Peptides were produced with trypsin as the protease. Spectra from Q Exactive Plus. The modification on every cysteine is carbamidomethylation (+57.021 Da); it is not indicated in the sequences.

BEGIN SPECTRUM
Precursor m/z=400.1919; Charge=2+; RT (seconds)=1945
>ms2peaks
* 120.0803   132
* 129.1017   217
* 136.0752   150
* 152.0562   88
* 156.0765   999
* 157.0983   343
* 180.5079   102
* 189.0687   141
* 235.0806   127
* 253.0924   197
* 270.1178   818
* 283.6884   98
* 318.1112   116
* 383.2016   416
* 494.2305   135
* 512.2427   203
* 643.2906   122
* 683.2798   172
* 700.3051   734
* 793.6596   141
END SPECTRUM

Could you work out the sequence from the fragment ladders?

Precursor neutral mass is 798.369 Da (m/z 400.1919, charge state 2+).

y series | from C-terminus | start H2O + H+ (19.018):
y1 156.0765: +137.0587 = H
y2 270.1178: +114.0413 = N
y3 383.2016: +113.0838 = L/I
y4 512.2427: +129.0411 = E
y5 643.2906: +131.0479 = M
y6 700.3051: +57.0145 = G
Whole peptide (MH+) minus the last y ion: 99.07 = V

The sequence assigned to this spectrum is VGMEINH, and its computed mass is 798.369 Da. The ladders do not distinguish L from I.

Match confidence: near certain, 99%
Explained peaks:
y1 156.0765
y2 270.1178
y3 383.2016
y4 512.2427
y5 643.2906
y6 700.3051
b2 157.0983
y2-NH3 253.0924
y4-H2O 494.2305
y6-NH3 683.2798
a2 129.1017
int GM 189.0687
int GME 318.1112